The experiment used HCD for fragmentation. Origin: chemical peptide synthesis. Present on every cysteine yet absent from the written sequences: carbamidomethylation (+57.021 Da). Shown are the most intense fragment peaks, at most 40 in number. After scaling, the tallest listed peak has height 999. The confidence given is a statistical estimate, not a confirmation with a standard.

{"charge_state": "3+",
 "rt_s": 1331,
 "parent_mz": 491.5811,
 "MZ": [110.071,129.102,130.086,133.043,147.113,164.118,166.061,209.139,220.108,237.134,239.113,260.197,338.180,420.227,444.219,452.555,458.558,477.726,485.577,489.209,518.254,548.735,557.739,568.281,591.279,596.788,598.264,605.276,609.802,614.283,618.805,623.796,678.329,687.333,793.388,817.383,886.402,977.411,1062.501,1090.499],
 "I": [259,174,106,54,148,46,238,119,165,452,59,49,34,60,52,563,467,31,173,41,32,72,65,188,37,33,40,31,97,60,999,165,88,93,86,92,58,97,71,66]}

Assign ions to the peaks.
[(110.071, "immonium H"), (129.102, "y1-18"), (130.086, "y1-17"), (133.043, "immonium C(cam)"), (147.113, "y1"), (209.139, "a2"), (237.134, "b2"), (239.113, "internal-HT"), (260.197, "y2"), (338.180, "b3"), (420.227, "y3"), (444.219, "internal-TGER"), (458.558, "y11(3+)"), (485.577, "p-18(3+)"), (518.254, "b9-18(2+)"), (568.281, "y9(2+)"), (598.264, "b10-18(2+)"), (609.802, "y10-18(2+)"), (618.805, "y10(2+)"), (678.329, "y5-18"), (687.333, "y11(2+)"), (793.388, "y6")]

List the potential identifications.
VHTGERPFECLK
Match confidence: confident, 99%
Competing matches: none found